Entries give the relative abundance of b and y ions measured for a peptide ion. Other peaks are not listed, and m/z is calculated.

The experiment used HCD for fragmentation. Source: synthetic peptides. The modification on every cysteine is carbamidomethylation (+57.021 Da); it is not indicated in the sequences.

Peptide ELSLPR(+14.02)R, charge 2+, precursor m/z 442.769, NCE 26
175.119 37 y1
243.134 17 b2
278.190 9 y4^2
321.706 18 y5^2
330.166 10 b3
378.248 100 y6^2
442.288 50 y3
642.405 26 y5
710.420 23 b6

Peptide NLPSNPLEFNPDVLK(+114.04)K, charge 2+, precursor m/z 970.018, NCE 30
147.113 7 y1
228.134 17 b2
325.187 17 b3
389.251 27 y2
412.219 6 b4
502.335 27 y3
526.262 4 b5
601.403 14 y4
623.315 3 b6
707.390 28 y11^2
716.430 3 y5
736.399 3 b7
764.412 13 y12^2
807.928 3 y13^2
813.483 58 y6
856.454 100 y14^2
912.996 7 y15^2
927.526 30 y7
1074.594 46 y8
1203.637 23 y9
1316.721 8 y10
1413.774 63 y11
1527.817 5 y12
1614.849 6 y13
1711.901 9 y14

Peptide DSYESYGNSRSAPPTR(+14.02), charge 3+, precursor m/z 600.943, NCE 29
189.135 2 y1
203.066 5 b2
242.648 2 y4^2
366.130 3 b3
443.249 2 y8^2
484.288 6 y4
495.172 2 b4
500.270 3 y9^2
528.781 22 y10^2
610.313 26 y11^2
642.357 2 y6
653.829 100 y12^2
718.350 77 y13^2
799.882 31 y14^2

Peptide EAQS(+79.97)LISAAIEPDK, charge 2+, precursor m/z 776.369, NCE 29
147.113 6 y1
262.140 4 y2
329.146 3 b3
359.193 56 y3
488.235 23 y4
601.319 10 y5
672.356 19 y6
676.329 4 y12^2
743.393 18 y7
830.425 100 y8
943.509 54 y9
1056.594 9 y10
1223.592 8 y11

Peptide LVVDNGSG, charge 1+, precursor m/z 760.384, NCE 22
213.160 21 b2
220.093 2 y3
312.228 13 b3
334.136 16 y4
427.255 28 b4
449.163 57 y5
541.298 43 b5
548.231 100 y6
598.320 32 b6
647.299 5 y7
685.352 45 b7

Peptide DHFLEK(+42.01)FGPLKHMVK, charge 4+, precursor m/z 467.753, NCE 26
147.113 18 y1
246.181 6 y2
253.093 20 b2
257.644 2 y4^2
284.842 2 y7^3
303.849 6 y8^3
352.872 8 y9^3
377.222 7 y3
378.233 2 y6^2
400.162 42 b3
406.701 9 b6^2
409.574 9 y10^3
426.760 33 y7^2
455.271 79 y8^2
490.283 2 y12^3
513.246 26 b4
514.281 10 y4
528.805 100 y9^2
613.858 22 y10^2
642.288 24 b5
642.376 5 y5
678.379 9 y11^2
755.460 6 y6
812.394 18 b6
852.512 2 y7
909.534 4 y8

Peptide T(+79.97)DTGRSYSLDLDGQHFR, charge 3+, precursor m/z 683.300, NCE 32
175.119 15 y1
230.127 12 y3^2
322.187 23 y2
322.667 40 y5^2
380.180 22 y6^2
436.722 35 y7^2
459.246 28 y3
494.236 13 y8^2
550.778 4 y9^2
587.305 10 y4
644.326 77 y5
759.353 100 y6
825.903 9 y14^2
872.437 43 y7
876.427 14 y15^2
933.940 16 y16^2
987.464 49 y8
1061.430 4 b9
1100.548 8 y9

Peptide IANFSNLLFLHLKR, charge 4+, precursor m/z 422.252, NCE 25
175.119 7 y1
185.128 6 b2
271.841 2 y6^3
277.182 21 y4^2
299.171 12 b3
303.214 4 y2
333.724 20 y5^2
347.231 1 y8^3
407.258 100 y6^2
416.298 12 y3
446.240 8 b4
463.800 83 y7^2
520.342 21 y8^2
533.272 2 b5
553.357 22 y4
577.364 16 y9^2
620.880 6 y10^2
647.315 11 b6
666.441 12 y5
694.414 4 y11^2
760.399 3 b7
813.509 8 y6
926.593 3 y7

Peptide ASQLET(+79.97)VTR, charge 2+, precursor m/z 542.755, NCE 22
159.076 16 b2
175.119 15 y1
276.167 42 y2
287.135 38 b3
343.149 2 y5^2
375.235 11 y3
400.219 35 b4
463.721 97 y7^2
507.237 45 y8^2
529.262 22 b5
556.249 31 y4
685.292 72 y5
798.376 100 y6
809.344 4 b7
910.392 9 b8
926.434 8 y7
1013.466 2 y8

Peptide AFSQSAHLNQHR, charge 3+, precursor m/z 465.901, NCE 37
175.119 86 y1
219.113 26 b2
312.178 22 y2
402.715 47 y6^2
438.233 8 y7^2
440.236 22 y3
481.749 23 y8^2
554.279 93 y4
589.295 47 y10^2
667.363 100 y5
804.422 63 y6
875.459 32 y7
962.492 69 y8
1090.550 4 y9

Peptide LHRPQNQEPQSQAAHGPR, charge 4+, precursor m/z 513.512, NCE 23
233.630 11 y4^2
251.150 21 b2
269.148 4 y5^2
329.193 11 y3
350.181 14 y10^3
373.706 4 b6^2
407.251 4 b3
412.212 7 y8^2
437.736 14 b7^2
439.222 7 b11^3
466.252 18 y4
476.241 7 y9^2
481.908 4 b12^3
502.257 82 b8^2
505.587 11 b13^3
524.768 100 y10^2
537.289 11 y5
548.933 14 y15^3
574.952 7 b15^3
589.289 11 y11^2
600.966 79 y16^3
608.326 14 y6
614.813 14 b10^2
646.653 29 y17^3
653.318 7 y12^2
722.358 7 b12^2
757.877 7 b13^2
823.417 7 y8
1003.507 4 b8

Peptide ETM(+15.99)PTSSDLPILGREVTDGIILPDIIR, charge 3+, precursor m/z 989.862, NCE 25
175.119 6 y1
231.098 6 b2
378.133 47 b3
401.287 6 y3
576.233 3 b5
613.367 34 y5
663.265 3 b6
726.451 25 y6
833.978 38 y15^2
839.535 44 y7
890.520 12 y16^2
952.619 3 y8
995.588 69 y18^2
1009.640 25 y9
1052.130 25 y19^2
1065.025 3 b20^2
1109.644 16 y20^2
1124.667 9 y10
1153.160 25 y21^2
1196.676 28 y22^2
1225.715 12 y11
1247.200 6 y23^2
1295.726 100 y24^2

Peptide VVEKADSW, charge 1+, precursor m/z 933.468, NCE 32
199.144 56 b2
328.187 40 b3
456.282 17 b4
527.319 100 b5
606.288 98 y5
642.346 83 b6
729.378 48 b7
735.331 67 y6
834.399 11 y7

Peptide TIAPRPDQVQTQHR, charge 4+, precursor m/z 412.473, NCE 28
156.593 2 y2^2
175.119 20 y1
181.100 9 y4^3
215.139 38 b2
271.146 8 y4^2
286.176 3 b3
312.178 20 y2
335.175 7 y5^2
376.208 2 b7^2
384.709 8 y6^2
422.222 2 y10^3
440.236 31 y3
448.738 2 y7^2
454.573 42 y11^3
478.252 100 y12^3
506.252 2 y8^2
515.946 6 y13^3
541.284 87 y4
554.778 4 y9^2
604.325 2 b11^2
632.829 4 y10^2
669.343 74 y5
681.355 43 y11^2
716.874 9 y12^2
768.411 10 y6
879.468 3 b8